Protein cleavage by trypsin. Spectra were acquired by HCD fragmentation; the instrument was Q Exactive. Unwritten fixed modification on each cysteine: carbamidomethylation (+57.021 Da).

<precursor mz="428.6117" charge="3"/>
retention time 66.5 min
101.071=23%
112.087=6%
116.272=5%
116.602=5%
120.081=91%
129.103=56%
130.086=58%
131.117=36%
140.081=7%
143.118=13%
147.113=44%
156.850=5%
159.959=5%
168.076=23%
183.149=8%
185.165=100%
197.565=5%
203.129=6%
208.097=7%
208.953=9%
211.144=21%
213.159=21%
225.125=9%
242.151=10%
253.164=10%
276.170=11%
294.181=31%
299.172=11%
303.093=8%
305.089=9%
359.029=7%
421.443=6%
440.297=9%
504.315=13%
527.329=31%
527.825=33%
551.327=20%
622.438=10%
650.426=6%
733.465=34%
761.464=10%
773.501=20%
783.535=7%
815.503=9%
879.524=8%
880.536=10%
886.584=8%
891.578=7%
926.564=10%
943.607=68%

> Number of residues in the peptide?
Residue count: 11.

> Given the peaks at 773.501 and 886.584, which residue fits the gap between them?
Between the peaks lies a gap of 113.083, matching leucine or isoleucine (L/I), for which the residue mass is 113.084.

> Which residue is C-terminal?
It is lysine (K).

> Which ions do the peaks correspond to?
y1 at 147.113, y2 at 294.181, y4 at 504.315, y6 at 773.501, y7 at 886.584, y8 at 943.607, b2 at 213.159, y1-H2O at 129.103, y1-NH3 at 130.086, y2-H2O at 276.170, y9-NH3²⁺ at 527.825, a2 at 185.165, PL-CO internal at 183.149, PL internal at 211.144, LQ internal at 242.151, LQG internal at 299.172, GLLR internal at 440.297, Q immonium at 101.071, R-NH3 immonium at 112.087, F immonium at 120.081

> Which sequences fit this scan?
VLQGLLRPLFK 0.99

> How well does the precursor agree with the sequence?
Theoretical m/z = 428.6115, thus error = +0.6 ppm.

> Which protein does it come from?
Mucin-16 (MUC16, Q8WXI7), residues 13821 to 13831.